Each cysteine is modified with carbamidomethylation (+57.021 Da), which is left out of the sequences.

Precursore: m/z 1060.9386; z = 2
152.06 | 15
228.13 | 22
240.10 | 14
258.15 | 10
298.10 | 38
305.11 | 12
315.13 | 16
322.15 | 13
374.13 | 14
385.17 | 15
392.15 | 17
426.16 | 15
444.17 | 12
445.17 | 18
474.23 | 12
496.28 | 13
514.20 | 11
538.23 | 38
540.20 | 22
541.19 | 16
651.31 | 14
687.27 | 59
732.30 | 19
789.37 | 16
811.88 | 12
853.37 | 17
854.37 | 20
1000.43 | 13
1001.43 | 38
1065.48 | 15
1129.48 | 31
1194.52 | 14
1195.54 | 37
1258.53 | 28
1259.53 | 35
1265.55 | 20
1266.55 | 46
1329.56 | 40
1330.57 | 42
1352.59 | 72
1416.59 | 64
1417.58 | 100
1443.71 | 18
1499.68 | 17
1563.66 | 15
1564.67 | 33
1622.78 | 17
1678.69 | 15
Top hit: EGEQNFSAEEFSDISEM[+15.9949]R (0.99)
Modifications: oxidation on M17 | Backbone bonds with an ion: 11 of 17 | Protein's organism: Homo sapiens | Observed mass: 2119.863 Da | Stretches of unproven order: E1-Q4, S12-D13, S15-E16, M17-R18
Matched peaks:
y2-CH4SO	258.15
b3-H2O	298.10
int. GEQ	315.13
y2	322.15
b4-H2O	426.16
b4	444.17
y4-CH4SO	474.23
y4	538.23
b5-H2O	540.20
b5-NH3	541.19
y5	651.31
b6-H2O	687.27
y7-CH4SO	789.37
y7	853.37
y8	1000.43
y9-CH4SO	1065.48
y9	1129.48
y10-CH4SO	1194.52
y10	1258.53
y10 isotope	1259.53
y11-CH4SO	1265.55
y11	1329.56
y11 isotope	1330.57
y12-CH4SO	1352.59
y12	1416.59
y12 isotope	1417.58
y13	1563.66

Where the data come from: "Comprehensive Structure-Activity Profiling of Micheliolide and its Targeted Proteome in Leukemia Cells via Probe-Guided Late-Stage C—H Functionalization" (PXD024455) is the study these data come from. Origin (species): Homo sapiens. Conditions of this sample: strain: M9-ENL1; material: cell lysate; extract: neutravidin pull-down with biotinylated micheliolide probe. Digestion enzyme: trypsin. Measured on Q Exactive Plus (HCD).